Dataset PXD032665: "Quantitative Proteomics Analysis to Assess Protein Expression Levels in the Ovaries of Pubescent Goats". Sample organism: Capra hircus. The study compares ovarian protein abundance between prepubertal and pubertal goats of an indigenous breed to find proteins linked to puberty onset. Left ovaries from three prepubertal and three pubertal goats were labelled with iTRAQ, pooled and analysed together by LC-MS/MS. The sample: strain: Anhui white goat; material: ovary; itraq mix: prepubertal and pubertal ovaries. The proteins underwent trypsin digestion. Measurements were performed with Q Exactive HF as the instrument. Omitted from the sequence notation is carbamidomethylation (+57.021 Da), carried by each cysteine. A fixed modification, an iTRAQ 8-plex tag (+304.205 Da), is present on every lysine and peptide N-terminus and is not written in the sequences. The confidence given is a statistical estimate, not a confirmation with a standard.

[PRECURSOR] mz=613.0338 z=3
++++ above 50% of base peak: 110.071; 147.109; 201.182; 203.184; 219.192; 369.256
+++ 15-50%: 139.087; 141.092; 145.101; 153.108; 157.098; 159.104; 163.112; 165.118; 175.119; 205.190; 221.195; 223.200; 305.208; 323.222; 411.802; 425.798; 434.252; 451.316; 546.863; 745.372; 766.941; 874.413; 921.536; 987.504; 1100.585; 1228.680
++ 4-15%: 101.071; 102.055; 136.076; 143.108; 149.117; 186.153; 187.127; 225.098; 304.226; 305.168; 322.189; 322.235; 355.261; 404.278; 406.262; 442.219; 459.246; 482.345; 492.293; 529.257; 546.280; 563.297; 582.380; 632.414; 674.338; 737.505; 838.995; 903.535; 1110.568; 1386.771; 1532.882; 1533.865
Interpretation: KLLEAQSHFR (99%)
Calculated monoisotopic mass: 1836.0831 Da; Mass error: -1.9 ppm; Cleavages seen: 9 of 9
Fragment assignments: {"175.119": "y1", "322.189": "y2", "459.246": "y3", "546.280": "y4", "674.338": "y5", "745.372": "y6", "874.413": "y7", "987.504": "y8", "1100.585": "y9", "737.505": "b1", "369.256": "b1(2+)", "425.798": "b2(2+)", "482.345": "b3(2+)", "546.863": "b4(2+)", "582.380": "b5(2+)", "442.219": "y3-NH3", "529.257": "y4-NH3", "101.071": "imm. Q", "102.055": "imm. E", "110.071": "imm. H"}